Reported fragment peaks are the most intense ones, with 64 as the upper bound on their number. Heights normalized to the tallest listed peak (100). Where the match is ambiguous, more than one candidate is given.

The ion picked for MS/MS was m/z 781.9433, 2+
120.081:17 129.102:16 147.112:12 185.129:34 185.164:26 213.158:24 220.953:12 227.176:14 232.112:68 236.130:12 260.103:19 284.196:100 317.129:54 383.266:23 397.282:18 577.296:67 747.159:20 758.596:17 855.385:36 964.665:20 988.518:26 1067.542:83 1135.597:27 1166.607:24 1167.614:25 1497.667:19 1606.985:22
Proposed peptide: IAVLVVIYDHHQR, firm, 99%
Molecular formula: C72H115N21O18
Precursor error: -0.5 ppm
Protein: Putative nickel-responsive regulator (HP_1338, O25896)
Protein positions: 65-77
Species: Helicobacter pylori
Fragment annotation:
mz,ion
284.196,b3
1067.542,y8
577.296,y4
855.385,y6
185.129,b2
185.164,int(VL-28)
1167.614,y9 iso1
1166.607,y9
213.158,int(VL)
383.266,int(AVLV)
397.282,b4

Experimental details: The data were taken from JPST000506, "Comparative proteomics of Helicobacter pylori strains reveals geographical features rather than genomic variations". The sample: organism: Helicobacter pylori. The peptides result from digestion with trypsin.